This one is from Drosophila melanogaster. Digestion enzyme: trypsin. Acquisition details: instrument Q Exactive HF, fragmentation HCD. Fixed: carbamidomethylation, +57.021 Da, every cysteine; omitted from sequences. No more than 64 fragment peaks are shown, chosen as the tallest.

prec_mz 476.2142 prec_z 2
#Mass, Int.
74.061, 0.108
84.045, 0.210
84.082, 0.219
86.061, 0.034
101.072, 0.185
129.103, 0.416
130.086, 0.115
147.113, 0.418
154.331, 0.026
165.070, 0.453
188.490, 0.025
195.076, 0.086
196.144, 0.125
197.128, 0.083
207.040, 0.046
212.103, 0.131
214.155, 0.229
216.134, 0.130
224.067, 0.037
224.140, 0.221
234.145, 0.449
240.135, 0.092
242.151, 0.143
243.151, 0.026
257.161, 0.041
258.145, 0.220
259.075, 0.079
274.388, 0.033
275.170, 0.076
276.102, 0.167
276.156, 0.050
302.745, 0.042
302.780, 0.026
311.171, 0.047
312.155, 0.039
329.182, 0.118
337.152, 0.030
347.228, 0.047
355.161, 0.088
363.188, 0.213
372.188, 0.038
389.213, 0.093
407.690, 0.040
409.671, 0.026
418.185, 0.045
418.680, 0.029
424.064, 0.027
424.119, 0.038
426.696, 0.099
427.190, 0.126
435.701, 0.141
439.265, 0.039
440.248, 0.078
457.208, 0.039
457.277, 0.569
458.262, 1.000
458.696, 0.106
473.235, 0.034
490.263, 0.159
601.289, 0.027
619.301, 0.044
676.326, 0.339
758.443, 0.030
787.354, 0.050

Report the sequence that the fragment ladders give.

In neutral form, the 2+ precursor at m/z 476.2142 has a mass of 950.414 Da.

Reading from the C-terminal end, the y series starts at water plus a proton (19.018):
y1 147.113: +128.095 = K
y2 275.170: +128.057 = Q
y3 389.213: +114.043 = N
y4 490.263: +101.050 = T
y5 619.301: +129.038 = E
y6 676.326: +57.025 = G
What is left from the last y ion to MH+: 275.10 = tentatively M(+15.99) + Q, order unknown

Reading, N- to C-terminus: (275.10 Da)GETNQK (unresolved stretches are given as masses).

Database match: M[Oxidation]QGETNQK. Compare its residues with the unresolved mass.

275.10: M[Oxidation]Q, 275.094 by calculation
Total: 950.413 Da calculated, 950.414 Da from the precursor.

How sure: 99%
Peak identities: immonium T (74.061), immonium E-H2O (84.045), immonium K-NH3 (84.082), immonium Q (101.072), y1-H2O (129.103), y1-NH3 (130.086), y1 (147.113), b2-CH4SO (212.103), y2-H2O (257.161), y2-NH3 (258.145), b2-NH3 (259.075), y2 (275.170), b2 (276.102), y3-NH3 (372.188), y3 (389.213), y4-NH3 (473.235), y4 (490.263), y5-H2O (601.289), y5 (619.301), y6 (676.326), y7-NH3 (787.354)